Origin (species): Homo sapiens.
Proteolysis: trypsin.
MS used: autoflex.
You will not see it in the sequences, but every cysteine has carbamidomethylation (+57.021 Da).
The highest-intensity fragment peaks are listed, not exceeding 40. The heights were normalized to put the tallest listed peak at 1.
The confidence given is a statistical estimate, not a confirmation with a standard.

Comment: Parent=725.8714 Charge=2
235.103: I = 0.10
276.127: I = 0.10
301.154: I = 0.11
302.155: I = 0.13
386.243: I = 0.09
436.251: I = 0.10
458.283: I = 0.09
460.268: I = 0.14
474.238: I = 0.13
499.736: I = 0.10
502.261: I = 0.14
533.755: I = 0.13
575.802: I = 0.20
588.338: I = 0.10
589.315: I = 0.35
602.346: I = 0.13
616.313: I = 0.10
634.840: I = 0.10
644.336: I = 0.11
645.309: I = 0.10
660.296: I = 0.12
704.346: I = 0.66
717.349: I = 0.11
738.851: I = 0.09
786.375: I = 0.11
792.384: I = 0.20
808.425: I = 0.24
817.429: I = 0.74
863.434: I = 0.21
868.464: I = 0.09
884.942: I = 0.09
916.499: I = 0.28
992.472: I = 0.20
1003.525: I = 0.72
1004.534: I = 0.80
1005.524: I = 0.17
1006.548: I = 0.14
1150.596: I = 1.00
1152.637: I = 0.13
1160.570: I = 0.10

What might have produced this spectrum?
NSVFSVLDEEIAK, secure

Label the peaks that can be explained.
y_4 460.268
y_5 589.315
y_6 704.346
y_7 817.429
y_8 916.499
y_9 1003.525
y_9 2+ 502.261
y_10 1150.596
y_10 2+ 575.802
b_3 301.154
b_6-H2O 616.313
precursor-NH3 2+ 717.349
y_9 isotope 1004.534

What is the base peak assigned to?
The annotation at m/z 1150.596 is y_10, which stands for the last 10 residues (FSVLDEEIAK), charge 1+.